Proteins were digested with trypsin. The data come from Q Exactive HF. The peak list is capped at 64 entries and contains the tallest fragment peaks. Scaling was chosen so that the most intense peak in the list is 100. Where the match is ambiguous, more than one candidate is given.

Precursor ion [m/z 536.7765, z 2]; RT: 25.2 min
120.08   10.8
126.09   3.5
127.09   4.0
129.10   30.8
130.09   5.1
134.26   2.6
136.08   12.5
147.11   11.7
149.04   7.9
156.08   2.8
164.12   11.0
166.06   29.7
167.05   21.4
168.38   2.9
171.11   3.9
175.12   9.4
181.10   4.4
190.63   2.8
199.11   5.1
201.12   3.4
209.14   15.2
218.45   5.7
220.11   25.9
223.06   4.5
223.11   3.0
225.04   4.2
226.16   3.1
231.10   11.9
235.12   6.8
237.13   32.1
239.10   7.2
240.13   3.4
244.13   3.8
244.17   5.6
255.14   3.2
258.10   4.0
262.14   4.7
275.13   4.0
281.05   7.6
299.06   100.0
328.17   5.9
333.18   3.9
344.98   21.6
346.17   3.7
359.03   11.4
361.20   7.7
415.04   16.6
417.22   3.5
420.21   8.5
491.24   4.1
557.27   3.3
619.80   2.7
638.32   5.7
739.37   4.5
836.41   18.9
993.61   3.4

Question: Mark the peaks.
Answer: 147.11 = y1 +K | 262.14 = y2 +D | 333.18 = y3 +A | 420.21 = y4 +S | 491.24 = y5 +A | 638.32 = y6 +F | 739.37 = y7 +T | 836.41 = y8 +P | 237.13 = b2 +VH | 129.10 = y1-H2O | 130.09 = y1-NH3 | 244.13 = y2-H2O | 209.14 = a2 | 328.17 = int(PTF-H2O) | 346.17 = int(PTF) | 417.22 = int(PTFA) | 120.08 = imm(F)

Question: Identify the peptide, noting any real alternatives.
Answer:
- VHPTFASADK - 99%

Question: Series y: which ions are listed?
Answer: y1, y2, y3, y4, y5, y6, y7 and y8.

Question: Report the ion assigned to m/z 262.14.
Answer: m/z 262.14 represents y2, namely the last 2 residues (DK), charge 1+.

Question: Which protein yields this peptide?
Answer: Class I hydrophobin B (rodB, E9QT94, Aspergillus fumigatus), residues 23 to 32; it is shared, with other genes numbering 2.

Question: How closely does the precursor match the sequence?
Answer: Calc. m/z 536.7747, error +3.3 ppm.